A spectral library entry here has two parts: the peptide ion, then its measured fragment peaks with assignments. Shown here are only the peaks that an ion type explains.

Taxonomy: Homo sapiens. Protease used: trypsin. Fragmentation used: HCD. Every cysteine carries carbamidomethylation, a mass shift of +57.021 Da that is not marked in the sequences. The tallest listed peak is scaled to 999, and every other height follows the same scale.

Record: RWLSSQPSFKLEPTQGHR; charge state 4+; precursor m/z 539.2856
175.119 = 238 y1, 369.199 = 315 y3, 456.273 = 220 b3, 466.250 = 262 y12+++, 497.260 = 274 y4, 525.289 = 253 b4-H2O,
543.305 = 422 b4, 630.338 = 428 b5, 695.357 = 449 y6, 698.870 = 999 y12++, 730.394 = 286 b12++, 758.395 = 498 b6,
824.403 = 233 y7, 937.486 = 247 y8
Match confidence: 99%

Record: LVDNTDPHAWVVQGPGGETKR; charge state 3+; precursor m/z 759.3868
101.071 = 82 immonium Q, 110.072 = 84 immonium H, 175.119 = 204 y1, 185.165 = 999 a2, 213.160 = 318 b2, 230.077 = 64 internal-DN,
235.119 = 146 internal-PH, 328.187 = 90 b3, 372.704 = 212 y7++, 401.214 = 171 y8++, 456.238 = 61 y9-H2O++, 456.732 = 115 y9-NH3++,
514.779 = 60 y10++, 591.303 = 80 internal-PHAWV, 647.348 = 81 y6, 744.401 = 288 y7, 761.400 = 57 y14++, 801.422 = 608 y8,
809.927 = 711 y15++, 912.454 = 73 y9-NH3, 917.963 = 60 y17++, 929.481 = 305 y9, 974.987 = 123 y18++, 1023.990 = 131 y19-NH3++,
1028.551 = 213 y10, 1032.500 = 577 y19++, 1082.036 = 64 y20++, 1082.537 = 110 y20++ isotope, 1127.621 = 108 y11, 1149.535 = 70 b10,
1248.604 = 98 b11, 1313.700 = 120 y12, 1347.668 = 58 b12, 1384.735 = 94 y13
Match confidence: 99%

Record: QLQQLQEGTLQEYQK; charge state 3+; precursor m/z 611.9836
129.102 = 225 y1-H2O, 130.086 = 216 y1-NH3, 136.076 = 238 immonium Y, 147.113 = 319 y1, 214.155 = 290 a2, 225.123 = 311 b2-NH3,
240.098 = 313 internal-QE-H2O, 242.150 = 673 b2, 257.124 = 259 internal-QQ, 258.108 = 372 internal-QE, 258.145 = 213 y2-NH3, 275.171 = 208 y2,
292.129 = 186 internal-YQ, 352.196 = 201 b3-H2O, 353.181 = 826 b3-NH3, 370.208 = 650 b3, 371.190 = 174 internal-LQE, 438.234 = 509 y3,
480.257 = 569 b4-H2O, 481.242 = 658 b4-NH3, 498.267 = 783 b4, 567.276 = 595 y4, 593.342 = 331 b5-H2O, 677.322 = 279 y5-H2O,
678.309 = 562 y5-NH3, 695.335 = 999 y5, 721.403 = 156 b6-H2O, 739.408 = 178 b6, 808.419 = 683 y6, 909.465 = 286 y7,
948.481 = 310 y8-H2O, 966.488 = 634 y8, 1077.521 = 483 y9-H2O, 1095.532 = 533 y9
Match confidence: 99%

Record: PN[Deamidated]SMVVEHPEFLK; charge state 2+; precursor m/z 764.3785
120.081 = 148 immonium F, 129.102 = 399 y1-H2O, 130.086 = 237 y1-NH3, 147.113 = 479 y1, 213.087 = 437 b2, 227.103 = 149 internal-PE,
260.197 = 273 y2, 300.119 = 406 b3, 374.171 = 264 internal-PEF, 407.265 = 271 y3, 413.149 = 189 b4-H2O, 431.159 = 244 b4,
502.233 = 400 a5, 530.228 = 420 b5, 561.250 = 429 b10++, 629.297 = 203 b6, 633.360 = 999 y5, 634.784 = 473 b11++,
658.338 = 311 y11++, 715.852 = 247 y12++, 755.374 = 197 prec-H2O++, 758.339 = 178 b7, 770.420 = 364 y6, 895.398 = 556 b8,
899.462 = 396 y7, 998.531 = 789 y8, 1097.596 = 367 y9, 1228.639 = 270 y10, 1268.559 = 152 b11, 1315.673 = 205 y11,
1430.698 = 373 y12
Match confidence: 99%